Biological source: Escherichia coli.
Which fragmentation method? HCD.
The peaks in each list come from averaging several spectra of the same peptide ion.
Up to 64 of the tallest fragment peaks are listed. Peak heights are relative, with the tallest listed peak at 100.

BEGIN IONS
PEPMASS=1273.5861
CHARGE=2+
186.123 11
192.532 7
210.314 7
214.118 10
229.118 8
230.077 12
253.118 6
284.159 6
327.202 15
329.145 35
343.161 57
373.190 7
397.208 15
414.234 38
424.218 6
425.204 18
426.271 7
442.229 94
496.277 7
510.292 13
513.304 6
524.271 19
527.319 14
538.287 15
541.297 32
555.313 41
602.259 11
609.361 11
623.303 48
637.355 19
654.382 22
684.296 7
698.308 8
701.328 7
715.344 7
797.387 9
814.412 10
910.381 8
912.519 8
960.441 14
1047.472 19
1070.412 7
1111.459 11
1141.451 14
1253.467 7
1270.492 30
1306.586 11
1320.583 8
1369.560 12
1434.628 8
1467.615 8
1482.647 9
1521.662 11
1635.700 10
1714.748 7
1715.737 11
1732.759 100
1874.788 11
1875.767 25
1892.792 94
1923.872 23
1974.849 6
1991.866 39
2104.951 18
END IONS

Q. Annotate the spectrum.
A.
internal-NV-CO	186.123
internal-NV	214.118
b2	229.118
internal-DN	230.077
y2	253.118
internal-PVS	284.159
internal-NVL	327.202
internal-DNV	329.145
b3	343.161
internal-LVC[Carbamidomethyl]	373.190
internal-AEPV	397.208
a4	414.234
b4-H2O	424.218
b4-NH3	425.204
internal-NVLV	426.271
b4	442.229
a5	527.319
b5-NH3	538.287
b5	555.313
y6	623.303
b6-NH3	637.355
b6	654.382
b7-NH3	797.387
b7	814.412
y9	960.441
y10	1047.472
y12	1320.583
y13	1434.628
y14	1521.662
y15	1635.700
y16-H2O	1714.748
y16-NH3	1715.737
y16	1732.759
y17-H2O	1874.788
y17-NH3	1875.767
y17	1892.792
b17	1923.872
y18	1991.866
y19	2104.951

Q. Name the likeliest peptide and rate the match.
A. IDNVLVC[Carbamidomethyl]PNSNC[Carbamidomethyl]ISHAEPVSSSF, confident, 99%